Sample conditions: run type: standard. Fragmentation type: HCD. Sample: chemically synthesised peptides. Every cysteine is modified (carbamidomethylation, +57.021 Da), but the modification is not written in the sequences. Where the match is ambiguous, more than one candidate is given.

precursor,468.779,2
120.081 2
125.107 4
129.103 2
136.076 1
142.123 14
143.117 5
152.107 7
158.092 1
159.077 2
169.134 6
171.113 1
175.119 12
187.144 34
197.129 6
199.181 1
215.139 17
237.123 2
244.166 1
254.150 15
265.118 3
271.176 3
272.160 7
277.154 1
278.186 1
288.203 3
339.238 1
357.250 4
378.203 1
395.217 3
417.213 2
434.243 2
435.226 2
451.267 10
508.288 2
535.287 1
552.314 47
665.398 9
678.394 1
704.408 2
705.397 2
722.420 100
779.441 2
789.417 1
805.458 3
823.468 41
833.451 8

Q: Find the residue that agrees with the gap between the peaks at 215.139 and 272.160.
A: That is a gap of 57.021, so it matches glycine (G) (residue mass 57.021).

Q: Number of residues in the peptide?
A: Peptide length = 8 residues.

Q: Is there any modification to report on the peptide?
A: Modifications to report: none.

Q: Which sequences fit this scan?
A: {"LTGITYLR": "99%"}

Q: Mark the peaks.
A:
  136.076 immonium Y
  143.117 int(GI-CO)
  158.092 y(1)-NH3
  159.077 int(TG)
  171.113 int(GI)
  175.119 y(1)
  187.144 a(2)
  197.129 b(2)-H2O
  215.139 b(2)
  237.123 int(TY-CO)
  244.166 a(3)
  254.150 b(3)-H2O
  265.118 int(TY)
  271.176 y(2)-NH3
  272.160 b(3)
  277.154 int(YL)
  288.203 y(2)
  378.203 int(ITY)
  434.243 y(3)-NH3
  435.226 int(GITY)
  451.267 y(3)
  535.287 y(4)-NH3
  552.314 y(4)
  665.398 y(5)
  704.408 y(6)-H2O
  705.397 y(6)-NH3
  722.420 y(6)
  805.458 y(7)-H2O
  823.468 y(7)

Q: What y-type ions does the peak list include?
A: y1, y2, y3, y4, y5, y6 and y7.

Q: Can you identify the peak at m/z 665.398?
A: The annotation at m/z 665.398 is y(5), which stands for the last 5 residues (ITYLR), charge 1+.

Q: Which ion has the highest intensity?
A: The annotation at m/z 722.420 is y(6), which stands for the last 6 residues (GITYLR), charge 1+.

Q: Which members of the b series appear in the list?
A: b2 and b3.